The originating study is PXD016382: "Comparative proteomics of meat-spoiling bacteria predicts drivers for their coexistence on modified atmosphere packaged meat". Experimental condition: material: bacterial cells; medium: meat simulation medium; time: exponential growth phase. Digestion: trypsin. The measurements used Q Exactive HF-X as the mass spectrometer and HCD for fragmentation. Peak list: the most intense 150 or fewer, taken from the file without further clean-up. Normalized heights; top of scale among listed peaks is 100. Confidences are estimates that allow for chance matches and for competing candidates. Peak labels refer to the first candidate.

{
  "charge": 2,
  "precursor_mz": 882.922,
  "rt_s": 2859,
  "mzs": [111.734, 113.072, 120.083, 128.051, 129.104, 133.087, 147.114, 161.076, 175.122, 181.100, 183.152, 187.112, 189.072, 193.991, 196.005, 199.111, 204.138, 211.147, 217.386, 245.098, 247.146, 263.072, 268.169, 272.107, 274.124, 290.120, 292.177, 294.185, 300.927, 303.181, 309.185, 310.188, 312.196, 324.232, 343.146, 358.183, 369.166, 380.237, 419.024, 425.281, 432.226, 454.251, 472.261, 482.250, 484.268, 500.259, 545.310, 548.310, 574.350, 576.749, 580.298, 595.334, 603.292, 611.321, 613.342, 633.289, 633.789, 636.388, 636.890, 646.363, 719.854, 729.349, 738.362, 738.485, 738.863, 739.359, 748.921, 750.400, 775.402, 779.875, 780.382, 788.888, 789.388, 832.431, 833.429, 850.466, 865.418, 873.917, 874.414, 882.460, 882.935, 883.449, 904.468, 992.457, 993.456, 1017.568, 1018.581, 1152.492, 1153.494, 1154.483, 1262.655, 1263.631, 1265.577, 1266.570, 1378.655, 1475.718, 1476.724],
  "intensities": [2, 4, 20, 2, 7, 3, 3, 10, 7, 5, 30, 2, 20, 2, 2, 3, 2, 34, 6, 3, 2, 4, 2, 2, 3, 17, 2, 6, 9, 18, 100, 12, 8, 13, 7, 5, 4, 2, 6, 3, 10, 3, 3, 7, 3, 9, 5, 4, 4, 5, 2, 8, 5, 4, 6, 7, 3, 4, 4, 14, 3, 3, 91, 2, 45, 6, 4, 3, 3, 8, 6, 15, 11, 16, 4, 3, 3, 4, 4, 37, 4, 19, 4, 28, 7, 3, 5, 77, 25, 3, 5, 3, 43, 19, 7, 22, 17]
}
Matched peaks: y1 at 175.122, y2 at 303.181, y3 at 432.226, y4 at 545.310, y5 at 646.363, y6 at 775.402, y7 at 832.431, y8 at 992.457, y9 at 1152.492, y9^2+ at 576.749, y10 at 1265.577, y10^2+ at 633.289, y11 at 1378.655, y12 at 1475.718, y12^2+ at 738.362, y13^2+ at 788.888, b2 at 189.072, b3 at 290.120, b5 at 500.259, b6 at 613.342, y13-H2O^2+ at 779.875, b3-H2O at 272.107, b4-H2O at 369.166, b5-H2O at 482.250, b6-H2O at 595.334, a2 at 161.076, a5 at 472.261, precursor-H2O^2+ at 873.917, internal TP-H2O at 181.100, internal PI-CO at 183.152, internal TP at 199.111, internal PI at 211.147, internal IC[+57.0215] at 274.124, internal TPI-H2O at 294.185, internal TPI at 312.196, internal PII at 324.232, internal TPII at 425.281, internal PIIC[+57.0215] at 484.268, y10^2+ iso1 at 633.789, y12^2+ iso1 at 738.863, y12^2+ iso2 at 739.359, y13-H2O^2+ iso1 at 780.382, y13^2+ iso1 at 789.388, y7 iso1 at 833.429, precursor-H2O^2+ iso1 at 874.414, y8 iso1 at 993.456, y9 iso1 at 1153.494, y10 iso1 at 1266.570, y12 iso1 at 1476.724
Candidates, best first:
1) GMTPIIC[+57.0215]C[+57.0215]GETLEQR: near certain, 99%
Mods: carbamidomethylation on C7 and carbamidomethylation on C8 | Formula: C71H121N21O25S3 | Matched intensity: 68% | Backbone bonds with an ion: 13 of 14 | Peptide ends: one end was not made by the enzyme